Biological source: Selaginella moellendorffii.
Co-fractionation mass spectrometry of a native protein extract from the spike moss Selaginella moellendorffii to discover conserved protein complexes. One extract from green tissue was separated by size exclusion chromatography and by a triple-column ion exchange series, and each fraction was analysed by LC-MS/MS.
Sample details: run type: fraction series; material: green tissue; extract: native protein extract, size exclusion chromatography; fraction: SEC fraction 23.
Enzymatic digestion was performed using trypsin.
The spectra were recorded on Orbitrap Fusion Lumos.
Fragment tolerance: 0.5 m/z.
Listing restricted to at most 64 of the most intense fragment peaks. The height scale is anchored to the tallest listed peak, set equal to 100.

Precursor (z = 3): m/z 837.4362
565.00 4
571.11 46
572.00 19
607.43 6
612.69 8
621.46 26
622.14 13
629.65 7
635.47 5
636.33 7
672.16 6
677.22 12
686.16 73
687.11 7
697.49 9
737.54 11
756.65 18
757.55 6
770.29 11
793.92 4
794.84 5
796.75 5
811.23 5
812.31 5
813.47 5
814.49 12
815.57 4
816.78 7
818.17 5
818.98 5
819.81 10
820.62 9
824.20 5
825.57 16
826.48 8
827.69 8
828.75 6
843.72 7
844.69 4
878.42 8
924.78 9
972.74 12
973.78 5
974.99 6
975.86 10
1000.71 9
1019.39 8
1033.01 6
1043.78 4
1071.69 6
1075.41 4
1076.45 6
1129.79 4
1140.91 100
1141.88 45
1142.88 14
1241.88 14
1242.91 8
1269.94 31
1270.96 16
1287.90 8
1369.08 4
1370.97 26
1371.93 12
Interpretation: SRNPEIQVM(+15.99)AVEPAESPVLSGGVK, 0.99
Calculated monoisotopic mass: 2509.2846 Da | Error: +0.8 ppm | Bond coverage: 12 of 23 | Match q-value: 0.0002 | Precursor neutral mass: 2509.287 Da | Order not fixed by the main ion series: S1-I6, E15-S16, P17-L19, G21-K24
Peak labels: 571.11 -> y12++, 621.46 -> b11++, 677.22 -> b12-H2O++, 686.16 -> b12++, 697.49 -> b6+, 756.65 -> y8+, 757.55 -> y8+ M+1, 770.29 -> b14++, 825.57 -> b7+, 826.48 -> b7+ M+1, 878.42 -> b16++, 924.78 -> b8+, 972.74 -> y10+, 973.78 -> y10+ M+1, 1033.01 -> b19++, 1043.78 -> y11+, 1071.69 -> b9+, 1076.45 -> b20++, 1140.91 -> y12+, 1141.88 -> y12+ M+1, 1241.88 -> b11+, 1242.91 -> b11+ M+1, 1269.94 -> y13+, 1270.96 -> y13+ M+1, 1369.08 -> y14+, 1370.97 -> b12+, 1371.93 -> b12+ M+1